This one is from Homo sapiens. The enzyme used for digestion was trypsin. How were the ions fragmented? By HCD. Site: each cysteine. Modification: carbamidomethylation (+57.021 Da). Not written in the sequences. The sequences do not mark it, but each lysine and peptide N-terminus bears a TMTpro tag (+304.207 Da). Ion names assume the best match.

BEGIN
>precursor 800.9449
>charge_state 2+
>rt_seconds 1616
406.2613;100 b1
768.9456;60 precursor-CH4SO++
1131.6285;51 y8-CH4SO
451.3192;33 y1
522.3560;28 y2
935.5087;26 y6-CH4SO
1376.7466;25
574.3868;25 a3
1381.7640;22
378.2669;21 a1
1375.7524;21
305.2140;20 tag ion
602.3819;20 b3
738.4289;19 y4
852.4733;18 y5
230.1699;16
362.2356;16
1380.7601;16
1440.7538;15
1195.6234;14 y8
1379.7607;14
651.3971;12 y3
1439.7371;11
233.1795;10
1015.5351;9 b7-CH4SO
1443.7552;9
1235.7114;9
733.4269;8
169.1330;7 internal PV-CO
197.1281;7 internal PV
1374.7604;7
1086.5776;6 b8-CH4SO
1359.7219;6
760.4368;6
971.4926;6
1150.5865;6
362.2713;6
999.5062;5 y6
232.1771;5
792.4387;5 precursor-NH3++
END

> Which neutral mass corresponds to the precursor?
Applying (m/z − 1.00728) × 2 yields 1599.875 Da.

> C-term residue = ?
Lysine [K].

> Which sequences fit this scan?
TPVM[Oxidation]NSEAK [firm, 99%]

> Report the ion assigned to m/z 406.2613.
Ion: b1. m/z: 406.2613. Corresponds to the first residue (T), charge 1+.